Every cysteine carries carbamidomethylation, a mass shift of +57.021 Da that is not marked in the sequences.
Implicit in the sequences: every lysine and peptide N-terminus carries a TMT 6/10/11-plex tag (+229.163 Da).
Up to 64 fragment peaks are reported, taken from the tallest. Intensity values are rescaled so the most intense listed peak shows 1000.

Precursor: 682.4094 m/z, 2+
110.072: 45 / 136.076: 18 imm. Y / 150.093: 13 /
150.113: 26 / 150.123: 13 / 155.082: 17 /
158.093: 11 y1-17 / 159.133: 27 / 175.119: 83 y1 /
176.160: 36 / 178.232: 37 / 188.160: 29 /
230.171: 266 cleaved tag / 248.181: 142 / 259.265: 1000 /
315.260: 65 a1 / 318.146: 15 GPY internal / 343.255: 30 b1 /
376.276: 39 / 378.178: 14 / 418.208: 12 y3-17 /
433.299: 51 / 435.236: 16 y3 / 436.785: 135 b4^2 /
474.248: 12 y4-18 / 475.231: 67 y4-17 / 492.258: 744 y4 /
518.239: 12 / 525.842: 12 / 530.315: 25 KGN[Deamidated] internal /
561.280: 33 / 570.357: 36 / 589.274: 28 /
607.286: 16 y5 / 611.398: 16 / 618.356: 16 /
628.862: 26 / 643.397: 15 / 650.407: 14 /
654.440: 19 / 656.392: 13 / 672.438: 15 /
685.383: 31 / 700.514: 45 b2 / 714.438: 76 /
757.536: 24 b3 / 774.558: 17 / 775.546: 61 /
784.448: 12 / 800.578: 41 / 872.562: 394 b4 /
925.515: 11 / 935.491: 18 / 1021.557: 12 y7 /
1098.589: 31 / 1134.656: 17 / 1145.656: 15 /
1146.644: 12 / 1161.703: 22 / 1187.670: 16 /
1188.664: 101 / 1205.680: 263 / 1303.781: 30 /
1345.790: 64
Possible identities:
1) IKGN[Deamidated]GPYR	99%
Error: +1.3 ppm | Share of listed intensity explained: 44% | Bonds covered: 6 of 7 | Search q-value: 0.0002 | Organism: Bacillus subtilis | Measured neutral mass: 1362.804 Da

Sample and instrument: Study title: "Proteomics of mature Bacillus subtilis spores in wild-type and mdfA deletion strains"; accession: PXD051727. The biological source of the sample is Bacillus subtilis PY79. Recorded for this sample: strain: PY79; material: mature spores; extract: high pH reversed-phase peptide fraction; fraction: 5. The peptides come from proteins digested with trypsin. The mass spectrometer was Orbitrap Fusion.